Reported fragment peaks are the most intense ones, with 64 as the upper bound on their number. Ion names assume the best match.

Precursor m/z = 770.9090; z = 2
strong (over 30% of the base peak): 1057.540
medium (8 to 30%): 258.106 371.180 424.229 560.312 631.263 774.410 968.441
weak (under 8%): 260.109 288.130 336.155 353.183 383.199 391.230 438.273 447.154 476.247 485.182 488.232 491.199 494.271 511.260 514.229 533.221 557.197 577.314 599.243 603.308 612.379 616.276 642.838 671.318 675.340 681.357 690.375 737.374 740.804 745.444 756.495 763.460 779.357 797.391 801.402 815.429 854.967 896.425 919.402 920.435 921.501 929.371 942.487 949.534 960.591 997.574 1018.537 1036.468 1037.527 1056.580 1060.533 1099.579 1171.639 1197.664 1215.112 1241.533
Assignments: 1057.540 is y(9), 774.410 is y(7), 258.106 is b(2), 560.312 is y(5), 353.183 is b(3)-H2O, 942.487 is y(8)-H2O, 675.340 is y(6)
Match: EQILPWVDNIASR, probability 0.90
PTMs: none; Elemental formula: C69H109N19O21; Calculated monoisotopic mass: 1539.8045 Da; Share of listed intensity explained: 33%; Bonds covered: 5 of 12; Protein match: Maestro heat-like repeat family member 4 (Mroh4, A0A5F8MPT5); Residues: 123-135; Taxon: Mus musculus

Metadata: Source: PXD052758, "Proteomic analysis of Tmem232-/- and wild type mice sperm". The sample was prepared from Mus musculus. Sample details: material: sperm from caudal epididymis; time: 8 weeks old; multiplexed genotypes: Tmem232 knockout and wild type. Digestion was done with trypsin. The mass spectrometer used for acquisition was timsTOF Pro. Where isotope peaks gave a fragment's charge, it was converted to its singly charged m/z.